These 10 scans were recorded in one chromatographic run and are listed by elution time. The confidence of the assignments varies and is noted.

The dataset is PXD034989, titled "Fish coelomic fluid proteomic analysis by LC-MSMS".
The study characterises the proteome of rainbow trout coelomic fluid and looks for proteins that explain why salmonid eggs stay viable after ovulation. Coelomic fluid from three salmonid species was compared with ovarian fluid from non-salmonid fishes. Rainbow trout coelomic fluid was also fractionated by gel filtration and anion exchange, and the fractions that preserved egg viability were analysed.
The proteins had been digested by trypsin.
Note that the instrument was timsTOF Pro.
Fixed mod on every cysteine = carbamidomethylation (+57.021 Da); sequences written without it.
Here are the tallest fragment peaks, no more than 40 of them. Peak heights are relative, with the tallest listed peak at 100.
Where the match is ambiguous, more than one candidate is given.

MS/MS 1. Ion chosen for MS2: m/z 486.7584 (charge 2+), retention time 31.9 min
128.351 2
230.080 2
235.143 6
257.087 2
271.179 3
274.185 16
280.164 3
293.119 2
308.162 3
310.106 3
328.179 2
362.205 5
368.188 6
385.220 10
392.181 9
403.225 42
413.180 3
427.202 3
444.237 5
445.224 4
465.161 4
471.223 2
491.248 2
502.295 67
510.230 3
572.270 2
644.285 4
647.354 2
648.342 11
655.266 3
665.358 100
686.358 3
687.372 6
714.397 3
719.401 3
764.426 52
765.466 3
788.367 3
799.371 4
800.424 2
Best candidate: [-17.0265]-QPVYVEVR (confident, 99%)
Mass error: -5.5 ppm; Matched intensity: 80%; Cleavages seen: 5 of 7; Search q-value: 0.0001; Observed mass: 971.502 Da
Peak labels:
ion	m/z
y2 +VR	274.185
y3 +E	403.225
y4 +V	502.295
y5 +Y	665.358
y6 +V	764.426
b3 +[-17.0265]-QPV	308.162
b4 +Y	471.223
y3-H2O	385.220
y5-H2O	647.354
y5-NH3	648.342
a3	280.164
internal-VYV	362.205
internal-YVE	392.181
internal-VYVE	491.248
internal-PVYVEV	687.372

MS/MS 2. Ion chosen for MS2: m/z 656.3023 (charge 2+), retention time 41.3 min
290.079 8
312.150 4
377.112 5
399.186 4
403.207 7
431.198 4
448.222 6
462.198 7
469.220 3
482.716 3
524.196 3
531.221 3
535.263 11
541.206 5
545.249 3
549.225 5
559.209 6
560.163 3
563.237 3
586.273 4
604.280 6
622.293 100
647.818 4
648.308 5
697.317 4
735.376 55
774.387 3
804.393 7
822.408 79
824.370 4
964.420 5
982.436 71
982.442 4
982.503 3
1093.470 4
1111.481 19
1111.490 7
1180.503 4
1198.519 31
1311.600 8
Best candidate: LSECSISSWSR (confident, 99%)
Mass error: -1.9 ppm; Matched intensity: 70%; Cleavages seen: 7 of 10; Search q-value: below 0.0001; Observed mass: 1310.590 Da
Peak labels:
ion	m/z
y4	535.263
y5 +S	622.293
y6 +I	735.376
y7 +S	822.408
y8 +C	982.442
y9 +E	1111.481
y10 +S	1198.519
y3-NH3	431.198
y5-H2O	604.280
y7-H2O	804.393
y8-H2O	964.420
y8-H2O^2	482.716
y9-H2O	1093.470
y10-H2O	1180.503
b3-H2O	312.150
b5-H2O	559.209
parent	1311.600
internal-EC	290.079
internal-SEC	377.112

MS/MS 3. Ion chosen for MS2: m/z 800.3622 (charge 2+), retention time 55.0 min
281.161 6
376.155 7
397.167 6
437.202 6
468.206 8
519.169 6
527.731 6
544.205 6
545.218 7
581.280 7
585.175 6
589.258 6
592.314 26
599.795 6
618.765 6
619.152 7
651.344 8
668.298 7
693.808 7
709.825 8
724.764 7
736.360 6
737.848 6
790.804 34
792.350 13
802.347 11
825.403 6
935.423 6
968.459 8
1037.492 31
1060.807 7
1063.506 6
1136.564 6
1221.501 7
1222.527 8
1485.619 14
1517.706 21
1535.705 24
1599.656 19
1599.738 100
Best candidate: IM[+15.9949]DGEADIM[+15.9949]VNFGR (tentative, 60%)
Observed mass: 1598.710 Da
Peak labels:
ion	m/z
y5	592.314
b3 +IM[+15.9949]D	376.155
b11	1221.501
b5-H2O	544.205

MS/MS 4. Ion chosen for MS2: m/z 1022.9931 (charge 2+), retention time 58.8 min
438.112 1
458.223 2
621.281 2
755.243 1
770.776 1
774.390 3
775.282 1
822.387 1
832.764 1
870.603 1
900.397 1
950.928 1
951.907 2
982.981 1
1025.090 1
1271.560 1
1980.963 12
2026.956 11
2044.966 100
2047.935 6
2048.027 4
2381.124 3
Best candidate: EASGLYTM[+15.9949]TSTLFM[+15.9949]HPVK (tentative, 60%)
Observed mass: 2043.972 Da
Peak labels:
ion	m/z
y6	774.390
b5	458.223
b6 +Y	621.281
b12	1271.560
b16^2	900.397
parent	2044.966

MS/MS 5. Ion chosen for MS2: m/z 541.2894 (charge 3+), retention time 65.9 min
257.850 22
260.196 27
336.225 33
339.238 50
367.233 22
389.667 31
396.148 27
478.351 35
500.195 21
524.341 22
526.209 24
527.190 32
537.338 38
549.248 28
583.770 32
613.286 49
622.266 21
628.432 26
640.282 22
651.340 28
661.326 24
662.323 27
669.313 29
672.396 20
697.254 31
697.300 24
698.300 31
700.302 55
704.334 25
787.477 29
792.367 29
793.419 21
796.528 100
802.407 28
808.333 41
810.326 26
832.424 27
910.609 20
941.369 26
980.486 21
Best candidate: GEMEEHLGILGPVIK (tentative, 60%)
Observed mass: 1620.846 Da
Peak labels:
ion	m/z
y2 +IK	260.196
y8	796.528
b11^2	583.770
b7-H2O	808.333

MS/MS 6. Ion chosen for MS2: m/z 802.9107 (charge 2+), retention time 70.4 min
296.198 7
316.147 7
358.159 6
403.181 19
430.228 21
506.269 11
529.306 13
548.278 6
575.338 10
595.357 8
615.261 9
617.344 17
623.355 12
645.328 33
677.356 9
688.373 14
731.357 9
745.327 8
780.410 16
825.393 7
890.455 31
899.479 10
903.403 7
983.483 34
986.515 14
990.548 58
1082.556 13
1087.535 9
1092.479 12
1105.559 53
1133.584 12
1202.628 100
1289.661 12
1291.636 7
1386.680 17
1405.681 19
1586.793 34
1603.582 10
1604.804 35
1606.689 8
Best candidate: SLDSPDPIYEEVIK (fairly confident, 90%)
Mass error: +5.4 ppm; Matched intensity: 54%; Cleavages seen: 6 of 13; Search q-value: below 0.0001; Observed mass: 1603.807 Da
Peak labels:
ion	m/z
y5	617.344
y6 +Y	780.410
y8 +PI	990.548
y9 +D	1105.559
y10 +P	1202.628
y11 +S	1289.661
y11^2	645.328
b3 +SLD	316.147
b4 +S	403.181
b6 +PD	615.261
b8 +PI	825.393
y12-H2O	1386.680
parent	1604.804
internal-EEV	358.159
internal-PIYEEV	731.357

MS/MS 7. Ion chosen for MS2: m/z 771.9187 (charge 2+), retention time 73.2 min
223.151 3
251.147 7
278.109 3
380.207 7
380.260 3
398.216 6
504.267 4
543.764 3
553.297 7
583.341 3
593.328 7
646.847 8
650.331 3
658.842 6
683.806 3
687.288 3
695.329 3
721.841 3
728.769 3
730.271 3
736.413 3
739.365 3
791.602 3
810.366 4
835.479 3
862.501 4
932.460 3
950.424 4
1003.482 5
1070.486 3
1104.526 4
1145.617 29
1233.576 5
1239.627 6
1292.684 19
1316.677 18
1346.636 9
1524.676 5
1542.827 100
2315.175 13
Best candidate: HIFPGAIVDGEFLK (fairly confident, 90%)
Mass error: -0.9 ppm; Matched intensity: 62%; Cleavages seen: 6 of 13; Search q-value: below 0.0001; Observed mass: 1541.823 Da
Peak labels:
ion	m/z
y5	593.328
y11	1145.617
y12 +F	1292.684
y12^2	646.847
b2 +HI	251.147
b3 +F	398.216
b7	736.413
b8 +V	835.479
b10^2 +DG	504.267
b3-H2O	380.207
a2	223.151
parent	1542.827
internal-PGAIVD	553.297

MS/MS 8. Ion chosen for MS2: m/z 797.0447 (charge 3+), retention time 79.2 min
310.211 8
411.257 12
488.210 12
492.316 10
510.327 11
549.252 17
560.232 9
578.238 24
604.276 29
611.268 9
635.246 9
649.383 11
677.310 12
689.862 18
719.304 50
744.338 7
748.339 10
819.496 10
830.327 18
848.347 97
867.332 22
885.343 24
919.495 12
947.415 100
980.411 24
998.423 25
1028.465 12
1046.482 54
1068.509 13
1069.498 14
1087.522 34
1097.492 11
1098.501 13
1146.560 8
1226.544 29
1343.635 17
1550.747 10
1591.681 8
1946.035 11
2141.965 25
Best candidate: FVPFDQM[+15.9949]YSLVVVEDNNSNR (fairly confident, 90%)
Mass error: +2.8 ppm; Matched intensity: 48%; Cleavages seen: 5 of 19; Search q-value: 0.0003; Observed mass: 2388.112 Da
Peak labels:
ion	m/z
y5	604.276
y6 +D	719.304
y7 +E	848.347
y8 +V	947.415
y9 +V	1046.482
b11	1343.635
y9-H2O	1028.465
b10-H2O	1226.544
internal-PFDQ	488.210
internal-PFDQM[+15.9949]	635.246

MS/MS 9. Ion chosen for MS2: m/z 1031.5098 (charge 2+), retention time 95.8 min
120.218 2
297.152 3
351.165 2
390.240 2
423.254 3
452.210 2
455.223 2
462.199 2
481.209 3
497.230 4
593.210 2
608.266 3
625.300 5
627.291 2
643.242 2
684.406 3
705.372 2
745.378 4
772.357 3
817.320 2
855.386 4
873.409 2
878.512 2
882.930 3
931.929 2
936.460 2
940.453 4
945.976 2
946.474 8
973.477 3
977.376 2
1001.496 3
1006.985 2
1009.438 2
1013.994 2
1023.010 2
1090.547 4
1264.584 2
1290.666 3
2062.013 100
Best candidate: NGPVEGAFTVYEDFLLYK (fairly confident, 90%)
Mass error: -2.2 ppm; Matched intensity: 67%; Cleavages seen: 8 of 17; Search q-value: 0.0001; Observed mass: 2061.005 Da
Peak labels:
ion	m/z
y3 +LYK	423.254
y8	1090.547
y10 +TV	1290.666
y16^2	945.976
b5	497.230
b7 +GA	625.300
b8 +F	772.357
b9 +T	873.409
b12 +VYE	1264.584
b4-NH3	351.165
b7-NH3	608.266
b9-H2O	855.386
parent-NH3^2	1023.010
parent	2062.013

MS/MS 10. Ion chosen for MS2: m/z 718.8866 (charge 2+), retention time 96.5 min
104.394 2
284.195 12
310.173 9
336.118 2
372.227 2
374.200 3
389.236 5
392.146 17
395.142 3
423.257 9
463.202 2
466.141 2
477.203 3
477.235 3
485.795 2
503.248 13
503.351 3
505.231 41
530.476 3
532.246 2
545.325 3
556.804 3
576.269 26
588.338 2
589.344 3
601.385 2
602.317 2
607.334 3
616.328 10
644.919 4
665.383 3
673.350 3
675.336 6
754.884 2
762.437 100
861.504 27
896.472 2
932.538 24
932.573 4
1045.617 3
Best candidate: EFDLIGLPELYK (tentative, 55%); EFDLIGPLELYK (doubtful, 25%)
These differ by one swap of neighbours.
Observed mass: 1435.759 Da
Peak labels for the leading candidate:
ion	m/z
y2 +YK	310.173
y3 +L	423.257
y6 +LPE	762.437
y8 +IG	932.538
y9 +L	1045.617
b3 +EFD	392.146
b4 +L	505.231
b6 +IG	675.336
a4	477.235
internal-LIG	284.195
internal-PELY	503.248